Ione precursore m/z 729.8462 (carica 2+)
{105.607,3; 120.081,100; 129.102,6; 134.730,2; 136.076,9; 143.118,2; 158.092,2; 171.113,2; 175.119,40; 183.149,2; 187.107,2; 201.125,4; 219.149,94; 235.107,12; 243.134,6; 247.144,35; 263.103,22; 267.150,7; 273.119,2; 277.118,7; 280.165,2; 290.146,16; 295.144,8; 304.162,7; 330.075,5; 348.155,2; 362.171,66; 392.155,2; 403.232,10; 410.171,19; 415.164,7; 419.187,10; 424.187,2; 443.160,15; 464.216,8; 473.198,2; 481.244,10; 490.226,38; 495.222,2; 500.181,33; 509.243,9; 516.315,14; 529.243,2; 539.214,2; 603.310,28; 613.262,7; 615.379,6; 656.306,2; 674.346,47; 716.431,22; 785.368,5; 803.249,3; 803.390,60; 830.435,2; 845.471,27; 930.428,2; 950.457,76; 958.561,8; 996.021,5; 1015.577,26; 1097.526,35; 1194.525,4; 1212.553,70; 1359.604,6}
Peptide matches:
* VFDFFEALAEDR 99%
Modifications: none
Elemental formula: C68H95N15O21
Calculated mass: 1457.6827 Da
Intensity explained: 75%
Bond coverage: 10 of 11
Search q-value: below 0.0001
Order not fixed by the main ion series: V1-F2
What each peak is: y1 = 175.119, y2 = 290.146, y3 = 419.187, y4 = 490.226, y5 = 603.310, y6 = 674.346, y7 = 803.390, y8 = 950.457, y9 = 1097.526, y10 = 1212.553, b2 = 247.144, b3 = 362.171, b4 = 509.243, b5 = 656.306, y1-NH3 = 158.092, y2-NH3 = 273.119, y4-NH3 = 473.198, a2 = 219.149, a4 = 481.244, internal-FD-CO = 235.107, internal-FD = 263.103, internal-FF-CO = 267.150, internal-FE = 277.118, internal-FF = 295.144, internal-FEA = 348.155, internal-FDF = 410.171, internal-FFE = 424.187, internal-FFEA = 495.222, internal-DFFE = 539.214, Imm-F = 120.081

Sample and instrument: The origin of the sample is Escherichia coli. Sample details: strain: K-12; material: cell pellet; medium: M9 minimal medium with glucose. Digested with trypsin. Fragmentation by HCD; spectra measured on Q Exactive Plus.